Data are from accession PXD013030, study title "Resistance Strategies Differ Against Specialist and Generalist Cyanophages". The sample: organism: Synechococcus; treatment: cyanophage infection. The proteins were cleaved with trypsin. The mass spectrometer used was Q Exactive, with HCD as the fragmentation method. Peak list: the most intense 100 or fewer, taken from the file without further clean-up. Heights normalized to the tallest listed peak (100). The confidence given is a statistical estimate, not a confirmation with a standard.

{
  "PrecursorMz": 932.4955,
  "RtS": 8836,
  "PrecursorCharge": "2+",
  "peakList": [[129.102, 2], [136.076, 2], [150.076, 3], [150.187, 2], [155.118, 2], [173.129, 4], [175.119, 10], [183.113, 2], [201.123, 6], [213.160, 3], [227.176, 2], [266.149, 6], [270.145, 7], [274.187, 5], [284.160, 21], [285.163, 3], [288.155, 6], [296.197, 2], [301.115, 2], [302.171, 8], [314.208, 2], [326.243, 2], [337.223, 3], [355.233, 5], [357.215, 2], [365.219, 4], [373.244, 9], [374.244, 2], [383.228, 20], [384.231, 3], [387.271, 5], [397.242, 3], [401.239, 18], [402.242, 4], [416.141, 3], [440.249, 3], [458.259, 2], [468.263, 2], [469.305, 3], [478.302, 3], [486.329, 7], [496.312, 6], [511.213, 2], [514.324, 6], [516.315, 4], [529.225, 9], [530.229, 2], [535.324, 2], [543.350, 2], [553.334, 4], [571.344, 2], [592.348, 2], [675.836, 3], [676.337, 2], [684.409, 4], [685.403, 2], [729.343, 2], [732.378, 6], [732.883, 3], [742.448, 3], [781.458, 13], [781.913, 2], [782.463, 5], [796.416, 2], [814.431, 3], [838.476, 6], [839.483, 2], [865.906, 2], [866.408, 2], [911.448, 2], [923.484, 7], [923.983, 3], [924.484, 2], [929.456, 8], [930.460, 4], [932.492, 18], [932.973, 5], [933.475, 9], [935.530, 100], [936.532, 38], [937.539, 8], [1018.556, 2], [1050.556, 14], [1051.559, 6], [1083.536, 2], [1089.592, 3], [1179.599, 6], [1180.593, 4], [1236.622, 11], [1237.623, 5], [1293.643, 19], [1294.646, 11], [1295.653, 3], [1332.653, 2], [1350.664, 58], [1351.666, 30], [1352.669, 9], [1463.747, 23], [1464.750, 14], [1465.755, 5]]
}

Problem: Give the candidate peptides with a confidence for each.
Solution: {"LSTVLGGGEDPGPPAEIVR": "99%"}

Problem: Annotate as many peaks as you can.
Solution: 173.13 (a2+), 175.12 (y1+), 183.11 (b2-H2O+), 201.12 (b2+), 213.16 (internal VL), 266.15 (internal PPA), 270.15 (internal STV-H2O), 274.19 (y2+), 284.16 (b3-H2O+), 285.16 (b3-H2O+ isotope), 288.16 (internal STV), 296.20 (internal TVL-H2O), 301.12 (internal GGGE), 302.17 (b3+), 314.21 (internal TVL), 373.24 (a4+), 374.24 (a4+ isotope), 383.23 (b4-H2O+), 384.23 (b4-H2O+ isotope), 387.27 (y3+), 401.24 (b4+), 402.24 (b4+ isotope), 486.33 (a5+), 496.31 (b5-H2O+), 514.32 (b5+), 516.32 (y4+), 543.35 (a6+), 553.33 (b6-H2O+), 571.34 (b6+), 675.84 (y14++), 676.34 (y14++ isotope), 684.41 (y6+), 732.38 (y15++), 732.88 (y15++ isotope), 781.46 (y7+), 781.91 (y16++), 782.46 (y7+ isotope), 796.42 (b9-H2O+), 814.43 (b9+), 838.48 (y8+), 839.48 (y8+ isotope), 911.45 (b10-H2O+), 923.48 (parent-H2O++), 923.98 (parent-H2O++ isotope), 924.48 (parent-H2O++ 2nd isotope), 929.46 (b10+), 930.46 (b10+ isotope), 932.49 (parent++), 935.53 (y9+), 936.53 (y9+ isotope), 937.54 (y9+ 2nd isotope), 1050.56 (y10+), 1051.56 (y10+ isotope), 1083.54 (b12+), 1179.60 (y11+), 1180.59 (y11+ isotope), 1236.62 (y12+), 1237.62 (y12+ isotope), 1293.64 (y13+), 1294.65 (y13+ isotope), 1295.65 (y13+ 2nd isotope), 1332.65 (y14-H2O+), 1350.66 (y14+), 1351.67 (y14+ isotope), 1352.67 (y14+ 2nd isotope), 1463.75 (y15+), 1464.75 (y15+ isotope), 1465.76 (y15+ 2nd isotope)

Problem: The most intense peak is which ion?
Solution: The ion at m/z 935.530 is y9+, corresponding to the last 9 residues (PGPPAEIVR), charge 1+.